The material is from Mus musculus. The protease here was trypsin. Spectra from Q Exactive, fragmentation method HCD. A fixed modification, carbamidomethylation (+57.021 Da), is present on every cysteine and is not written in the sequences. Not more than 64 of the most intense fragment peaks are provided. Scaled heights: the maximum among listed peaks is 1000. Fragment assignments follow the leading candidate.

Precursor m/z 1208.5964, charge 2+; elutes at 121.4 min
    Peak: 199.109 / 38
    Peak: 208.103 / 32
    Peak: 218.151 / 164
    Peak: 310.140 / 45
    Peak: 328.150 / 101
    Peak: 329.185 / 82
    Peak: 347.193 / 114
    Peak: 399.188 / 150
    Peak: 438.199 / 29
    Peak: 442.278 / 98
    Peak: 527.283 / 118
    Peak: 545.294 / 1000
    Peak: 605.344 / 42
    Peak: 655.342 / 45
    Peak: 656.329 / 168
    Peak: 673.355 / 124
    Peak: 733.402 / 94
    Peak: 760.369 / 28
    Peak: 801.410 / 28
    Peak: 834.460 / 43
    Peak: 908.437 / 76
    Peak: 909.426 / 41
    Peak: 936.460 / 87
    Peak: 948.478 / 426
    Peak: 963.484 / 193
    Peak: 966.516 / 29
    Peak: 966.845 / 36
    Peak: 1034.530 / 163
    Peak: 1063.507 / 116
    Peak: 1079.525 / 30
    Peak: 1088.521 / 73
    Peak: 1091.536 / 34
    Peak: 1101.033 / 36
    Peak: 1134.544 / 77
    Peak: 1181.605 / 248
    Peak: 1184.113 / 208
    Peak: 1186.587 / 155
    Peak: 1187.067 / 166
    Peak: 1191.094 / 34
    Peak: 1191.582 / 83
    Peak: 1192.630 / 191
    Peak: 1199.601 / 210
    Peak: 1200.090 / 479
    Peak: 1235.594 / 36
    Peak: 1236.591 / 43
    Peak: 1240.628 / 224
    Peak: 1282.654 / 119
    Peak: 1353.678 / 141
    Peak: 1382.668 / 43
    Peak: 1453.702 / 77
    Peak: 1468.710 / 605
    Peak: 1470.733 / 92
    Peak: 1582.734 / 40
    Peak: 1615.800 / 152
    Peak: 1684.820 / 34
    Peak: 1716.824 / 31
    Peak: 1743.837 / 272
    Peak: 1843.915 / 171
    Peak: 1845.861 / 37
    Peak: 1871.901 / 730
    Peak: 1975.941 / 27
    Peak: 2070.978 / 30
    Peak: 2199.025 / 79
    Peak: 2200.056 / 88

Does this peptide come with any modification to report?
No reportable modification.

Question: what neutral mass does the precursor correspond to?
2415.178 Da, the result of (m/z minus 1.00728) times 2.

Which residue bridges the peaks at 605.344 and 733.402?
Observed 128.058, residue mass 128.059, matched to glutamine (Q).

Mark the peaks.
218.151  y2
347.193  y3
545.294  y5
673.355  y6
801.410  y7
948.478  y8
1063.507  y9
1134.544  y10
1235.594  y11
1382.668  y12
1453.702  y13
1582.734  y14
442.278  b4
605.344  b5
733.402  b6
834.460  b7
963.484  b8
1034.530  b9
1181.605  b10
1282.654  b11
1353.678  b12
1468.710  b13
1615.800  b14
1743.837  b15
1871.901  b16
936.460  b16^2
2199.025  b19
329.185  y3-H2O
527.283  y5-H2O
655.342  y6-H2O
656.329  y6-NH3
2070.978  y18-NH3
1199.601  precursor-H2O^2
1200.090  precursor-NH3^2
199.109  internal PT
310.140  internal PTE-H2O
328.150  internal PTE
399.188  internal PTEA
1236.591  y11 isotope

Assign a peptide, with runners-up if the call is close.
TRALYQTEAFTADFQQPTEAK (0.99)

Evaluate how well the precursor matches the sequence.
The calculated m/z comes out at 1208.5926, for an error of +3.1 ppm.

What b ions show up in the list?
b4, b5, b6, b7, b8, b9, b10, b11, b12, b13, b14, b15, b16 and b19.

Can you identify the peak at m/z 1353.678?
The peak at m/z 1353.678 is the ion b12, which here means the first 12 residues (TRALYQTEAFTA), charge 1+.

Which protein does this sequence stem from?
Serine protease inhibitor A3K (Serpina3k, P07759), residues 156 to 176.